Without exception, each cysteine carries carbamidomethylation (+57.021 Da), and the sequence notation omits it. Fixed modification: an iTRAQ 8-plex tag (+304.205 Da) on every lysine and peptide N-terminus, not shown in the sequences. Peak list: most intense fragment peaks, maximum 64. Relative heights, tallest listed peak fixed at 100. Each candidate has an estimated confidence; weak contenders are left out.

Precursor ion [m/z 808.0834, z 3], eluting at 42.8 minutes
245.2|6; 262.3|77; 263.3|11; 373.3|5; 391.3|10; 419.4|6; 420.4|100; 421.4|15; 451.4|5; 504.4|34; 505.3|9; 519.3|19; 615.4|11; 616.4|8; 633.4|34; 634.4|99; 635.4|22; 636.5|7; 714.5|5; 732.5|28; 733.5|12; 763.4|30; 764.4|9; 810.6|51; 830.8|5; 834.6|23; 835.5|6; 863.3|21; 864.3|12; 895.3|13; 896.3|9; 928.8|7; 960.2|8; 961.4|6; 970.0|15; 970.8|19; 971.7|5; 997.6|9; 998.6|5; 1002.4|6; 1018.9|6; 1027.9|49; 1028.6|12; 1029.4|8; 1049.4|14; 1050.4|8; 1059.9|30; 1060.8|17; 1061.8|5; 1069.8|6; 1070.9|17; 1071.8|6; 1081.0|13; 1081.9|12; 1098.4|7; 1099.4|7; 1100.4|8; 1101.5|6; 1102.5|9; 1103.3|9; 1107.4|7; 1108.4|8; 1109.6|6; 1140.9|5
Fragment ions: 262.3: y2 +SR, 391.3: y3 +E, 504.4: y4 +L, 633.4: y5 +E, 732.5: y6 +V, 830.8: y11^2, 895.3: y12^2 +E, 1002.4: y14^2 +VD, 420.4: b1 +D, 519.3: b2 +V, 634.4: b3 +D, 763.4: b4 +E, 834.6: b5 +A, 997.6: b6 +Y, 960.2: b11^2, 1081.0: b13^2 +LE, 245.2: y2-NH3, 373.3: y3-H2O, 615.4: y5-H2O, 714.5: y6-H2O, 421.4: b1 M+1, 505.3: y4 M+1, 635.4: b3 M+1, 733.5: y6 M+1, 764.4: b4 M+1, 835.5: b5 M+1, 998.6: b6 M+1
Ranking:
#1 DVDEAYM[+15.9949]NKVELESR | 99%
Mods: oxidation on M7
Elemental formula: C89[13C]14H168N26[15N]2O36S
Theoretical neutral mass: 2421.2307 Da
Precursor error: -1.0 ppm
Matched intensity: 58%
Bonds covered: 11 of 14
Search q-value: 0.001
Precursor neutral mass: 2421.228 Da
Residues the ladder does not order: M7-K9, S14-R15

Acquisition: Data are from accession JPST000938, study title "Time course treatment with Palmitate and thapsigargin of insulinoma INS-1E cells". Taxon: Rattus rattus. Experimental condition: material: INS-1E insulinoma cells; strain: INS-1E. The enzyme used for digestion was trypsin. Setup: LTQ Orbitrap Velos, CID. Fragments were measured at unit resolution, so match them within 0.5 m/z.